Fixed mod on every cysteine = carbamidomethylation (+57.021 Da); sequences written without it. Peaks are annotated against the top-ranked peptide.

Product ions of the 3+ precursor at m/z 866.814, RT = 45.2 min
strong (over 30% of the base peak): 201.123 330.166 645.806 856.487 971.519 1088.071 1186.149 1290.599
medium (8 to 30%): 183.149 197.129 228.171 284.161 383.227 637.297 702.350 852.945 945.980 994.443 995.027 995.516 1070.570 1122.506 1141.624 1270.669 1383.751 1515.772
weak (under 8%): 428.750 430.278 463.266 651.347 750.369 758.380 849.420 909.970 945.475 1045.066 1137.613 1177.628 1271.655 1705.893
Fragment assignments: 430.278 y4, 856.487 y8, 428.750 y8^2, 971.519 y9, 1070.570 y10, 1141.624 y11, 1270.669 y12, 1383.751 y13, 852.945 y16^2, 909.970 y17^2, 995.027 y19^2, 1088.071 y21^2, 1137.613 y22^2, 1186.149 y23^2, 228.171 b2, 1177.628 y23-17^2, 197.129 int. VP, 201.123 int. VT, 284.161 int. PVS, 330.166 int. VTE, 383.227 int. VPVS
Proposed sequence: KVPVSVVANPSHLEAVDPVTEGVVR [almost certain]
Molecular formula: C115H192N32O36
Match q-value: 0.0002
Organism: Frankia alni
Measured neutral mass: 2597.420 Da
Stretches of unproven order: K1-V2, S5-V6, V7-A8, P10-H12, P18-E21, G22-R25

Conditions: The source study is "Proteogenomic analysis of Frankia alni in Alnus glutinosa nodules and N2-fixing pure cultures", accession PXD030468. This sample is of Frankia alni origin. The sample: strain: ACN14a. The proteins were cleaved with trypsin. Tandem mass spectra were obtained on Q Exactive HF.